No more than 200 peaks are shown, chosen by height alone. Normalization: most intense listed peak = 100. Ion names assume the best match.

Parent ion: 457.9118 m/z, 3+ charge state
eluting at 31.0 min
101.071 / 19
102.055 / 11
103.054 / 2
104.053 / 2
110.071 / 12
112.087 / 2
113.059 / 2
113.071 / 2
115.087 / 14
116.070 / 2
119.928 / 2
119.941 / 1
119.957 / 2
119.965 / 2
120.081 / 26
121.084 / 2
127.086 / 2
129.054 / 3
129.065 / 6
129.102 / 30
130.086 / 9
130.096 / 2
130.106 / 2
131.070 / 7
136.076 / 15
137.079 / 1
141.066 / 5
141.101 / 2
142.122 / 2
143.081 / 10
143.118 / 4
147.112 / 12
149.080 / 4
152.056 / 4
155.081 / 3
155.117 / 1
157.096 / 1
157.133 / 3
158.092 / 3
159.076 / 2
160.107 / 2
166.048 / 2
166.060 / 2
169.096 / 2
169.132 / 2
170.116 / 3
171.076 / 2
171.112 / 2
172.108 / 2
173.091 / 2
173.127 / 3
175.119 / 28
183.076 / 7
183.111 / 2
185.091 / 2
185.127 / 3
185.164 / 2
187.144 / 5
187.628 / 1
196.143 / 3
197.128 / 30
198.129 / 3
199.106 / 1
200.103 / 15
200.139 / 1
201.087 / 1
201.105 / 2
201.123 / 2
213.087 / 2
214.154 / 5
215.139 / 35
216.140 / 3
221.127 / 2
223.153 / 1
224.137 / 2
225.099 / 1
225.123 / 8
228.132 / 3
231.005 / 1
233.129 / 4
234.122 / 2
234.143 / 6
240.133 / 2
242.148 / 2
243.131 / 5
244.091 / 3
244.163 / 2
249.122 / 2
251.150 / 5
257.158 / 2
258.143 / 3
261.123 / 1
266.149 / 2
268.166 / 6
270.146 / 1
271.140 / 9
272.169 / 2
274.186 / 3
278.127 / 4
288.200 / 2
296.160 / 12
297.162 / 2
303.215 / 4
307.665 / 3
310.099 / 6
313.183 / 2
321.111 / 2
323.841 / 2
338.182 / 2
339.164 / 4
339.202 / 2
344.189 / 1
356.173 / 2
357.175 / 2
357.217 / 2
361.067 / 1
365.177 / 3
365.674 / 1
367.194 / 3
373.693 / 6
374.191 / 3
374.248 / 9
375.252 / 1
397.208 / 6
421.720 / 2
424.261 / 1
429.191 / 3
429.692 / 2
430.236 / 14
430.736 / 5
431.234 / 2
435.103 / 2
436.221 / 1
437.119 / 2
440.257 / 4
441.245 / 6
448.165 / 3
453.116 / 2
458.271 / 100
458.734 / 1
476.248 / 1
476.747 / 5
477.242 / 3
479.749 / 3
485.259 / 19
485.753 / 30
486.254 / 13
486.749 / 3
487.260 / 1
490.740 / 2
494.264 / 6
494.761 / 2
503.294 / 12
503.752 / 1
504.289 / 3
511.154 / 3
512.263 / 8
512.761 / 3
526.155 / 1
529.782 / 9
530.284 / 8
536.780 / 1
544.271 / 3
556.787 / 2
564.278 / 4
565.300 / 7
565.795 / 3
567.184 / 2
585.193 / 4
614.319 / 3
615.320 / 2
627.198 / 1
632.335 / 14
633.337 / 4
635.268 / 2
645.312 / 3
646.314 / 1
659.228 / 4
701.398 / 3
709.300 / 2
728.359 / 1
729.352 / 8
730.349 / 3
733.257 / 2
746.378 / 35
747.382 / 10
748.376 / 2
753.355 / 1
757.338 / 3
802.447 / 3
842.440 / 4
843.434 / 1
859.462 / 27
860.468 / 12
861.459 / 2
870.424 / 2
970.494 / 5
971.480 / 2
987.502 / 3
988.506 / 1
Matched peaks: 175.12 is y1 | 303.22 is y2 | 374.25 is y3 | 187.63 is y3++ | 503.29 is y4 | 632.34 is y5 | 746.38 is y6 | 373.69 is y6++ | 859.46 is y7 | 430.24 is y7++ | 494.26 is y8++ | 529.78 is y9++ | 565.30 is y10++ | 243.13 is b2 | 158.09 is y1-NH3 | 614.32 is y5-H2O | 307.67 is y5-H2O++ | 729.35 is y6-NH3 | 365.18 is y6-NH3++ | 842.44 is y7-NH3 | 421.72 is y7-NH3++ | 970.49 is y8-NH3 | 485.26 is y8-H2O++ | 485.75 is y8-NH3++ | 556.79 is y10-NH3++ | 225.12 is b2-H2O | 296.16 is b3-H2O | 367.19 is b4-H2O | 102.06 is a1 | 215.14 is a2 | 115.09 is internal AA-CO | 143.08 is internal AA | 157.13 is internal LA-CO | 172.11 is internal AQ-CO | 173.09 is internal EA-CO | 183.08 is internal EA-H2O | 185.13 is internal LA | 200.10 is internal AQ | 200.14 is internal AK | 201.09 is internal EA | 214.15 is internal QL-CO | 228.13 is internal LN | 242.15 is internal QL | 244.09 is internal NE | 271.14 is internal AAQ | 339.16 is internal LNE-H2O | 357.18 is internal LNE | 101.07 is imm Q | 112.09 is imm R-NH3 | 201.11 is internal AQ isotope | 216.14 is a2 isotope | 297.16 is b3-H2O isotope | 374.19 is y6++ isotope | 375.25 is y3 isotope | 430.74 is y7++ isotope | 431.23 is y7++ 2nd isotope | 486.25 is y8-NH3++ isotope | 530.28 is y9++ isotope | 615.32 is y5-H2O isotope | 633.34 is y5 isotope | 730.35 is y6-NH3 isotope | 747.38 is y6 isotope | 860.47 is y7 isotope
Leading candidate: ELAAQLNEEAKR
Est. probability: 0.99
Not ruled out: none
Modified residues: none; Elemental formula: C57H98N18O21; Mass error: -1.3 ppm; Matched intensity: 47%; Cleavages seen: 10 of 11; Precursor neutral mass: 1370.714 Da; Order not fixed by the main ion series: E1-L2

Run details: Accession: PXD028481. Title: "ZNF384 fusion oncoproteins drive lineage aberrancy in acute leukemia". This one is from Homo sapiens. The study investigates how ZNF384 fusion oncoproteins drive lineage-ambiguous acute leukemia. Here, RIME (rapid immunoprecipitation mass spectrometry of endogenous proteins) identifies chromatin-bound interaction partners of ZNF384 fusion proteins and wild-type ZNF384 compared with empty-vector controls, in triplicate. Peptides were produced with trypsin as the protease. The measurements used Q Exactive as the mass spectrometer and HCD for fragmentation.